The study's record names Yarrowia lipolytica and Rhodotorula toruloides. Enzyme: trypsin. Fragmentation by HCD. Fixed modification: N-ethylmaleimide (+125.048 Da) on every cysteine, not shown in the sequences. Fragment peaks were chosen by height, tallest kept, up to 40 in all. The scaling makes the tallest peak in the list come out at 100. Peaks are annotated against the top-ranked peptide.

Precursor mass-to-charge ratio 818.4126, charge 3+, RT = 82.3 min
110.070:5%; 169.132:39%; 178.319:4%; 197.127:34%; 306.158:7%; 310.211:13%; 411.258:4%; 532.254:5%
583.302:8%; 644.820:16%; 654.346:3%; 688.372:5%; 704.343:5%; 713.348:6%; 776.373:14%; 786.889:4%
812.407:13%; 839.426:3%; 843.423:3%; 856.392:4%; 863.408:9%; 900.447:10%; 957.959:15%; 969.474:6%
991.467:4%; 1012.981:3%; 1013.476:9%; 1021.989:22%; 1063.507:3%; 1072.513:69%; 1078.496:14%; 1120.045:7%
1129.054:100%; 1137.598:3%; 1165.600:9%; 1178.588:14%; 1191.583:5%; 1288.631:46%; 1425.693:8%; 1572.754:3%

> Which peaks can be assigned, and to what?
imm. H: 110.070
a2: 169.132
b2: 197.127
y2: 306.158
b3: 310.211
b4: 411.258
y4: 532.254
b10^2: 583.302
y11^2: 644.820
b6: 654.346
b12^2: 688.372
y12-H2O^2: 704.343
y12^2: 713.348
y6: 776.373
y13^2: 786.889
precursor-H2O^3: 812.407
b15^2: 839.426
y14^2: 843.423
y7: 863.408
y15^2: 900.447
y16^2: 957.959
y8: 991.467
y17-H2O^2: 1012.981
y17-NH3^2: 1013.476
y17^2: 1021.989
y18-H2O^2: 1063.507
y18^2: 1072.513
y9: 1078.496
y19-H2O^2: 1120.045
y19^2: 1129.054
a10: 1137.598
b10: 1165.600
y20^2: 1178.588
y10: 1191.583
y11: 1288.631
y12: 1425.693
y13: 1572.754

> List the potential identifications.
PVLTQDNLFHPLSQSPFPEMR (99%)

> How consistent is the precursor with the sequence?
Calculated m/z: 818.4142; error: -2.0 ppm.

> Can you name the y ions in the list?
y2, y4, y6, y7, y8, y9, y10, y11, y12, y13, y14, y15, y16, y17, y18, y19 and y20.